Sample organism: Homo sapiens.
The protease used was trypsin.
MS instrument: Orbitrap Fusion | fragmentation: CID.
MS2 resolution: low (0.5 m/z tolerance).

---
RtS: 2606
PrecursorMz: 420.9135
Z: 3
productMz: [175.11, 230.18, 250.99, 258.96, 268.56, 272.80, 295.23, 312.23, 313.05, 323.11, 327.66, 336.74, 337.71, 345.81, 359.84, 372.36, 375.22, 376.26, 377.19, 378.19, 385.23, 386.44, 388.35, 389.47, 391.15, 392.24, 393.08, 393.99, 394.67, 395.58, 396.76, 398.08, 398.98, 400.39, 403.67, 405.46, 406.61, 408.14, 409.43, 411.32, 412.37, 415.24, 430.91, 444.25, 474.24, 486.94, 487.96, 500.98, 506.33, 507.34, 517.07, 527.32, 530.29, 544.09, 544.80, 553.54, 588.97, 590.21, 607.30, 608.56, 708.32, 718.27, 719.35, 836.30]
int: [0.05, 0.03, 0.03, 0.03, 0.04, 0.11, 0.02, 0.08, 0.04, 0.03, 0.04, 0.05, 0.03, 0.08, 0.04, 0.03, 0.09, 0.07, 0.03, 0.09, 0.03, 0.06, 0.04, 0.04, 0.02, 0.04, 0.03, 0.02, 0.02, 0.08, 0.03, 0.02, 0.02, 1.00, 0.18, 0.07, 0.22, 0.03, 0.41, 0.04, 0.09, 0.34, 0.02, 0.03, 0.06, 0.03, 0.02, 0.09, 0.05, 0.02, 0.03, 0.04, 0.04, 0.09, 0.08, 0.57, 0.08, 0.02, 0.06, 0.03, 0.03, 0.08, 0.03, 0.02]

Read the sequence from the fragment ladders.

The 3+ precursor at m/z 420.9135 corresponds to a neutral mass of 1259.719 Da.

y-ion ladder, read starting at the C-terminus, from H2O plus a proton (19.018):
y1 175.11: +156.09 = R
y2 312.23: +137.12 = H
y4 553.54: +241.31 = a gap that fits L/I + Q (order open)
Last y -> MH+ (whole peptide): 707.19 = a stretch of undetermined residues

Stepping through the b ions from the N-terminus, beginning from a proton (1.007):
b2 506.33: +505.32 = a gap that fits E + F, or E + M(+15.99), or L/I + Y, after taking off the terminal +229.16 (order open)
b3 607.30: +100.97 = T
b4 708.32: +101.02 = T
b5 836.30: +127.98 = Q
Going from the last b ion to the whole peptide (MH+ minus water): 406.42 = a stretch of undetermined residues

Across the two ladders, b 836.30 to the complement of y 312.23: 113.20 = L/I

Together the steps give (505.32 Da)TTQLHR, with each open stretch written as its mass. Mass does not tell L from I, so L stands for either.

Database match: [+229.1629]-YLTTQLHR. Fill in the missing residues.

[+229.1629]-YL accounts for the 505.32 gap (calc. 505.310).
Calculated mass 1259.719 Da; observed 1259.719 Da.

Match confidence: 99%
Assignments:
553.54	y4
415.24	precursor-H2O^3+
378.19	y6^2+
544.09	b7^2+
312.23	y2
607.30	b3
506.33	b2
175.11	y1
708.32	b4
507.34	b2 M+1
836.30	b5